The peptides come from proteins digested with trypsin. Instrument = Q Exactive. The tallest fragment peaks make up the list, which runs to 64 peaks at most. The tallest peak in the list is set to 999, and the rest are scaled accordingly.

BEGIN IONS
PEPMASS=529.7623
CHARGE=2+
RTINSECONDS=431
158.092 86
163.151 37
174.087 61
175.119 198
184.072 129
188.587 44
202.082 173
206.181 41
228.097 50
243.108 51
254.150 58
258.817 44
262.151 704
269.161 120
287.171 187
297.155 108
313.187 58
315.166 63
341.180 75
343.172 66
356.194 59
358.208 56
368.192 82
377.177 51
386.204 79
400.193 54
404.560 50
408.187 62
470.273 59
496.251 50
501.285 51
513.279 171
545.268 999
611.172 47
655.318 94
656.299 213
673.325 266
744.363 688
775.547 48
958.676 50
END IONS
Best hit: GGSLAQPADSR
Probability correct: 99%
Competing matches: nothing close
Modifications: none
Elemental formula: C42H71N15O17
Calculated mass: 1057.5152 Da
Precursor mass error: -4.9 ppm
Matched intensity: 78%
Bonds covered: 7 of 10
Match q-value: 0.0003
Measured neutral mass: 1057.510 Da
Assigned peaks:
545.268 y5
262.151 y2
744.363 y7
673.325 y6
656.299 y6-NH3
175.119 y1
287.171 a4
202.082 b3
184.072 b3-H2O
297.155 b4-H2O
655.318 y6-H2O
158.092 y1-NH3
368.192 b5-H2O
386.204 b5
315.166 b4
174.087 a3
313.187 internal LAQ
358.208 a5
377.177 y3
496.251 b6-H2O